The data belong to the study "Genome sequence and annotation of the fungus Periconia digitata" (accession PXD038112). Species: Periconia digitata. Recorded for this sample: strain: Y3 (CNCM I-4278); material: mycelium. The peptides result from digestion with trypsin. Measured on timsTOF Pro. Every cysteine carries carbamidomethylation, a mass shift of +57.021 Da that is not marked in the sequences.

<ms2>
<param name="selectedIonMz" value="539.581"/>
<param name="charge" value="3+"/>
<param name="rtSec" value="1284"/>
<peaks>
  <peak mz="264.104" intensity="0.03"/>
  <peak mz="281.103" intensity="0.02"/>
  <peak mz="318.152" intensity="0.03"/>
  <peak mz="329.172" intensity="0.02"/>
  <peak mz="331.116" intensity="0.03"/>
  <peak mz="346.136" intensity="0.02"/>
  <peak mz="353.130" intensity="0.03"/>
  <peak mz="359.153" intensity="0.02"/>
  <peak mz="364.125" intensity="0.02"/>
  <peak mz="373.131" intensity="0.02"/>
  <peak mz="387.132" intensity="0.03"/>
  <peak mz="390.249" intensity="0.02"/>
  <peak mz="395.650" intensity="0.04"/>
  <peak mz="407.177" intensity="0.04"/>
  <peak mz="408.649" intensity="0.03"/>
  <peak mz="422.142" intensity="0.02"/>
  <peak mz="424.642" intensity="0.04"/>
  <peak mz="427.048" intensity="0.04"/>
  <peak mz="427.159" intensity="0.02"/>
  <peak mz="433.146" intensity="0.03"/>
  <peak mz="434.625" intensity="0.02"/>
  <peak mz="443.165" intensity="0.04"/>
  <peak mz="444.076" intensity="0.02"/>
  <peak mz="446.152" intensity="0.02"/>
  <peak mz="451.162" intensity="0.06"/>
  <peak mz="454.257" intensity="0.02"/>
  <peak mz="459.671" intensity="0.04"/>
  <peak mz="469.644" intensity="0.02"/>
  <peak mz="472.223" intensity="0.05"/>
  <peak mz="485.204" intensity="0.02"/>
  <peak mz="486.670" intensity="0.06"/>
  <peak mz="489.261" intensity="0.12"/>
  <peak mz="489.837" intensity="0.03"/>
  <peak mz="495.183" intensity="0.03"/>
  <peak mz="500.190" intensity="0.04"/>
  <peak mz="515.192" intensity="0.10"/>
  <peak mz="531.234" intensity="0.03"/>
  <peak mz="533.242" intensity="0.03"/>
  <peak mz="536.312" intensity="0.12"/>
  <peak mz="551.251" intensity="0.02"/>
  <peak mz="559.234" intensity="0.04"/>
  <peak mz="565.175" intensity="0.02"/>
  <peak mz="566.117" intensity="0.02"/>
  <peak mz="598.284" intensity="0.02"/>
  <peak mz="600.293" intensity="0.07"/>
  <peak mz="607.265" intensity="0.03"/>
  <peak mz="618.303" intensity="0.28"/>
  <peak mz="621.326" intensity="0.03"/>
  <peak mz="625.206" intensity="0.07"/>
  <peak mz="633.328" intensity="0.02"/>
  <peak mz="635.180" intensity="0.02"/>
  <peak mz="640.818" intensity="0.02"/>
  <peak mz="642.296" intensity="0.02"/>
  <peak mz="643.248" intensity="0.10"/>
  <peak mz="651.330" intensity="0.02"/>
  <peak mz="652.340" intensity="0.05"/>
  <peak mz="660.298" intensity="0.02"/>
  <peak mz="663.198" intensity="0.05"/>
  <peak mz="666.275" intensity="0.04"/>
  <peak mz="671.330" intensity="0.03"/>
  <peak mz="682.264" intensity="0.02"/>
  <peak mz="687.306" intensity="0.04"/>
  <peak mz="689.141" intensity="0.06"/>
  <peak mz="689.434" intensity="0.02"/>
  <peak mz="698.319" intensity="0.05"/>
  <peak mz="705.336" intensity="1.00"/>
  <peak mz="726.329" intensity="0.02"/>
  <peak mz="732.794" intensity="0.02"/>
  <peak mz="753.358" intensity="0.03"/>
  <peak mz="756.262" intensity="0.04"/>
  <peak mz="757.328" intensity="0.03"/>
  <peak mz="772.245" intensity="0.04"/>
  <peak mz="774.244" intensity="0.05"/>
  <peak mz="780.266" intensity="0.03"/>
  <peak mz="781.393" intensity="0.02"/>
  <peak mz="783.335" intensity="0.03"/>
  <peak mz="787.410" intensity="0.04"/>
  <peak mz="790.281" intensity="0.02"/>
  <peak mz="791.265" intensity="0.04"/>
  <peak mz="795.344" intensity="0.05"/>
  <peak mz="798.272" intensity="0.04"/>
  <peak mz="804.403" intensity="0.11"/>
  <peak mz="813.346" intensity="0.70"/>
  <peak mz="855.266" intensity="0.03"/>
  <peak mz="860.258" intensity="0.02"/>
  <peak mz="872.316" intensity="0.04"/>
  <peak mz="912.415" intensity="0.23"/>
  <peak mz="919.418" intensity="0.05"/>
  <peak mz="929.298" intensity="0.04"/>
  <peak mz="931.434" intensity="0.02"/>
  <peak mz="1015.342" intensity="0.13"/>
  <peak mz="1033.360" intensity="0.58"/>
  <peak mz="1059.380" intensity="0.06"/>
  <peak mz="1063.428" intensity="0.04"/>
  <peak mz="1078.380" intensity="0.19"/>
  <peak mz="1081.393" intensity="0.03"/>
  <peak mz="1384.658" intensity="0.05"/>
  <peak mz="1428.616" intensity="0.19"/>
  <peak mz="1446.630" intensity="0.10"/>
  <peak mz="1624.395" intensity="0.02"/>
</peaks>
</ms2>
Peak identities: 489.261 (y4) | 618.303 (y5 +E) | 705.336 (y6 +S) | 804.403 (y7 +V) | 1446.630 (y12) | 551.251 (b5) | 698.319 (b6 +F) | 813.346 (b7 +D) | 407.177 (b7(2+)) | 912.415 (b8 +V) | 600.293 (y5-H2O) | 1428.616 (y12-H2O) | 533.242 (b5-H2O)
Proposed sequence: GLQHDFDVSEDNIK [0.99]
Mods: none | Molecular formula: C69H105N19O26 | Calculated monoisotopic mass: 1615.7478 Da | Matched intensity: 44% | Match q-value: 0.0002 | Protein: AAA+ ATPase domain-containing protein (PDIGIT_LOCUS14798, A0A9W4XRI9) | Protein's organism: Periconia digitata | Observed mass: 1615.721 Da